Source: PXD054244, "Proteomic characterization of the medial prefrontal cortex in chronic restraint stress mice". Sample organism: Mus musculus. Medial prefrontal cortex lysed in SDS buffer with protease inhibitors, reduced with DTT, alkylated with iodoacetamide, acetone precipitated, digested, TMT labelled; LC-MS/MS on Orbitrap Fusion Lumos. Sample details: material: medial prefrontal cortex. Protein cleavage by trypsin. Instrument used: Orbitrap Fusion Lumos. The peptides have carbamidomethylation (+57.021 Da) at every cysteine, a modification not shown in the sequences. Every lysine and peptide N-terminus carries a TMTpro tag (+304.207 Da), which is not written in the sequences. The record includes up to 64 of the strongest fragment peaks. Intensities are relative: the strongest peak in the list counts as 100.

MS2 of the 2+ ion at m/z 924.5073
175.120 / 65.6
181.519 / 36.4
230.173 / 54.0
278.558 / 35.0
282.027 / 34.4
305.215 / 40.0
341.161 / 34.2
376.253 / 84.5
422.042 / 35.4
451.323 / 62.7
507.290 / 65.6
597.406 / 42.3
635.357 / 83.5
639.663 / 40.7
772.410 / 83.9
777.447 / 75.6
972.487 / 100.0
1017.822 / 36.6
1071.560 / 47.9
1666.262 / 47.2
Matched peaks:
y1: 451.323
y3: 777.447
b1: 376.253
b2: 507.290
b3: 635.357
b4: 772.410
b6: 972.487
b7: 1071.560
cleaved tag: 305.215
Match: AMQHAEVYYK (very high)
Modified residues: only the fixed ones | Precursor error: +5.6 ppm | Intensity explained: 58% | Bonds covered: 7 of 9 | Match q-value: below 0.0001 | Source protein: Protein PBDC1 (Pbdc1, Q9D0B6) | Taxon: Mus musculus | Stretches of unproven order: A5-E6